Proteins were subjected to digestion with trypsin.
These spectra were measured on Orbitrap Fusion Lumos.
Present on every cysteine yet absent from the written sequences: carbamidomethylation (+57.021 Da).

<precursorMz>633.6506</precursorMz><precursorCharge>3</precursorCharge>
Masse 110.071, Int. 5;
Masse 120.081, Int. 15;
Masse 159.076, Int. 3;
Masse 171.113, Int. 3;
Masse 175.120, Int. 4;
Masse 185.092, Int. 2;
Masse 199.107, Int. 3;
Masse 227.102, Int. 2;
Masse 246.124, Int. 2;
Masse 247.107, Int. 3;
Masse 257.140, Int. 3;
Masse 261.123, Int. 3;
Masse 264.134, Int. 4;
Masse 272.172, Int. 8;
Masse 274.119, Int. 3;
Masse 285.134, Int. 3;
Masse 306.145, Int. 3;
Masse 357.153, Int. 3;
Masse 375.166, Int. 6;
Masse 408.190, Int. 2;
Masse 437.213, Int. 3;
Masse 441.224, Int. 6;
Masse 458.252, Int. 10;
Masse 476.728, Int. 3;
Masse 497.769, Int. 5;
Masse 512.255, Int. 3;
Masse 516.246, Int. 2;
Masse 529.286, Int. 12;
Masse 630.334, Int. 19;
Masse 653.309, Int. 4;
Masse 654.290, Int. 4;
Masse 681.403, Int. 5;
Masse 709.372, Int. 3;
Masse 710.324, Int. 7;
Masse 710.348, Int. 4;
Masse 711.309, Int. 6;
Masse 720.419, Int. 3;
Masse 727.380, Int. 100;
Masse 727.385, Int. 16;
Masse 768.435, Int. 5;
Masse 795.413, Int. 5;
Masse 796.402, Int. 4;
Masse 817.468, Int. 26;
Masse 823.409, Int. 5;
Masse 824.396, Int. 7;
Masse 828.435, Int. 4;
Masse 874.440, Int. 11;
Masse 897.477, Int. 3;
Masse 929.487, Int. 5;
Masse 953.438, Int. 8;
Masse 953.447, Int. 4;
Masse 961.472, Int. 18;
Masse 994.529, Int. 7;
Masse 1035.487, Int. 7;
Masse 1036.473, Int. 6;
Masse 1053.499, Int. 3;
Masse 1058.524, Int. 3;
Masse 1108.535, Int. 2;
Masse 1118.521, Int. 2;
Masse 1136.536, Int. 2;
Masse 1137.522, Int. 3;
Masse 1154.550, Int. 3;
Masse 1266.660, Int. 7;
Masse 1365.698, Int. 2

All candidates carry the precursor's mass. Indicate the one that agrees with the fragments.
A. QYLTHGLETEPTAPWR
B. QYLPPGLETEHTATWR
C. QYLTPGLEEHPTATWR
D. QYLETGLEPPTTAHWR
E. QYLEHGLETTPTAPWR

E = QYLEHGLETTPTAPWR. Count the b and y ions that match: 5 for A, 1 for B, 1 for C, 2 for D and 9 for E.

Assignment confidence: almost certain, 99%
Peak annotations: 110.07 -> H immonium | 175.12 -> y1 | 264.13 -> a2 | 274.12 -> b2-18 | 437.21 -> internal LEHG | 441.22 -> y3-17 | 458.25 -> y3 | 476.73 -> b8-18^2 | 512.26 -> y4-17 | 516.25 -> b4-18 | 529.29 -> y4 | 630.33 -> y5 | 653.31 -> b5-18 | 654.29 -> b5-17 | 709.37 -> y6-18 | 710.32 -> b6-18 | 711.31 -> b6-17 | 727.39 -> y6 | 795.41 -> y14-18^2 | 823.41 -> b7-18 | 824.40 -> b7-17 | 828.44 -> y7 | 929.49 -> y8 | 953.44 -> b8-17 | 1053.50 -> b9-18 | 1058.52 -> y9 | 1154.55 -> b10-18 | 1365.70 -> y12